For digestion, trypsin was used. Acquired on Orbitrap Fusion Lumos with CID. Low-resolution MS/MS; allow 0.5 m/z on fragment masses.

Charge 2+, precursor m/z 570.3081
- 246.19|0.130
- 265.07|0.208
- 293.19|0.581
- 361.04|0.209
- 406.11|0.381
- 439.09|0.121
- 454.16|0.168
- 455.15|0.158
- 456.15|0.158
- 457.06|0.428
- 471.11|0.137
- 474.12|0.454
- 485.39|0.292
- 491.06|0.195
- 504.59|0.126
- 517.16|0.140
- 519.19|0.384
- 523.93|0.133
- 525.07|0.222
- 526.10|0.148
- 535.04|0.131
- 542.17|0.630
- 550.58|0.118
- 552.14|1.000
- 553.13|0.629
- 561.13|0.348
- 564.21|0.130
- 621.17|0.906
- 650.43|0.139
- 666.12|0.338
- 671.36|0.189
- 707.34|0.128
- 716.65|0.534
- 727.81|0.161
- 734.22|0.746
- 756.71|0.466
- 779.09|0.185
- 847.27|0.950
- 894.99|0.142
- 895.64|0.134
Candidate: YEILFLDAR (very high)
PTMs: none; Monoisotopic mass: 1138.6023 Da; Cleavages seen: 6 of 8; Neutral mass: 1138.602 Da
Ion assignments: 246.19 -> y2, 265.07 -> a2, 293.19 -> b2, 361.04 -> y3, 406.11 -> b3, 456.15 -> y4-H2O, 474.12 -> y4, 519.19 -> b4, 561.13 -> precursor-H2O++, 621.17 -> y5, 666.12 -> b5, 734.22 -> y6, 847.27 -> y7